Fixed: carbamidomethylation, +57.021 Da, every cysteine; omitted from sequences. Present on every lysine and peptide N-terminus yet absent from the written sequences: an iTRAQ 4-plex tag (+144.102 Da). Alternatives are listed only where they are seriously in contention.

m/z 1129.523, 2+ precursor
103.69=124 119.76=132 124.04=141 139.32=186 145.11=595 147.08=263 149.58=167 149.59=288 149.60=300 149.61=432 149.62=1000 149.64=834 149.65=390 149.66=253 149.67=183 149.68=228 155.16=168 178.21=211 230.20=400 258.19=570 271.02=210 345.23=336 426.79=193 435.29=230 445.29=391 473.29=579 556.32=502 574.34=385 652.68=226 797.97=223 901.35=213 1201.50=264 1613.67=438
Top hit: ISQTAPEWTAQAMEAQMAQ and a sodium ion in place of a proton (+21.982 Da), position not fixed by the fragments (0.40)
Observed mass: 2257.031 Da
What each peak is:
| m/z | ion |
|---|---|
| 145.11 | cleaved tag |
| 473.29 | b3 |
| 258.19 | b1 |
| 556.32 | b4-H2O |
| 1613.67 | y14 |
| 230.20 | a1 |
| 445.29 | a3 |
| 574.34 | b4 |
| 345.23 | b2 |
| 1201.50 | y11 |
| 147.08 | y1 |
| 901.35 | y8 |

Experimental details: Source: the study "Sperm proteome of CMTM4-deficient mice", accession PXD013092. Derived from Mus musculus. Pooled sperm proteins reduced with DTT, alkylated with iodoacetamide, trypsin digested overnight, iTRAQ labelled; analysed on a Q Exactive. Conditions of this sample: material: sperm; itraq mix: Cmtm4 knockout and wild type. The proteins underwent trypsin digestion. Data were collected on Q Exactive.